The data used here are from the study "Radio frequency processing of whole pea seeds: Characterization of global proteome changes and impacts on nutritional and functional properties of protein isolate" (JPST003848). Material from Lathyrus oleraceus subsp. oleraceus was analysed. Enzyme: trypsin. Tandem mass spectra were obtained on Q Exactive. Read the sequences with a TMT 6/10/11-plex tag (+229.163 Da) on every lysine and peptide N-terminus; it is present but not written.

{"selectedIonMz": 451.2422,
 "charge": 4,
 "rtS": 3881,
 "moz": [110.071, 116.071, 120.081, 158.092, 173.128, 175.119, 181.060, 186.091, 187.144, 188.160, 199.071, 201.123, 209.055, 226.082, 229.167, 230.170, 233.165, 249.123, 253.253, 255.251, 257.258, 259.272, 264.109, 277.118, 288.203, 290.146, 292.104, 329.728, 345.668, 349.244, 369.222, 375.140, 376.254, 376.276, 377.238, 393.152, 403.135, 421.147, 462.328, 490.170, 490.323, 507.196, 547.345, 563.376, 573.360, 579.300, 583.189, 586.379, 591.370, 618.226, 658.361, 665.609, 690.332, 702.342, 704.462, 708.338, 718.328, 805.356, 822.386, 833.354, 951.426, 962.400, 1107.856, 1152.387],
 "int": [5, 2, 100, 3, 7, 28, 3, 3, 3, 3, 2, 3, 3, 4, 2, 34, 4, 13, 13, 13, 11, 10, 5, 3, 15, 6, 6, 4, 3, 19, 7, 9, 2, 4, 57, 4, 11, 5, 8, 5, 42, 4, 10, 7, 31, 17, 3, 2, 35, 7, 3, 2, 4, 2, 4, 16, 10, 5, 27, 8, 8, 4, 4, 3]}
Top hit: FLTLFENEN(-17.03)GHIR (leaning)
Measured neutral mass: 1800.940 Da
Assigned peaks: 110.071 -> Imm-H; 120.081 -> Imm-F; 158.092 -> y(1)-NH3; 175.119 -> y(1); 230.170 -> whole tag; 249.123 -> internal-FE-CO; 277.118 -> internal-FE; 288.203 -> y(2); 292.104 -> internal-N(-17.03)GH; 345.668 -> y(6)-H2O++; 349.244 -> a(1); 377.238 -> b(1); 421.147 -> internal-EN(-17.03)GH; 462.328 -> a(2); 490.323 -> b(2); 563.376 -> a(3); 573.360 -> b(3)-H2O; 579.300 -> y(5); 591.370 -> b(3); 690.332 -> y(6)-H2O; 708.338 -> y(6); 805.356 -> y(7)-NH3; 822.386 -> y(7); 951.426 -> y(8)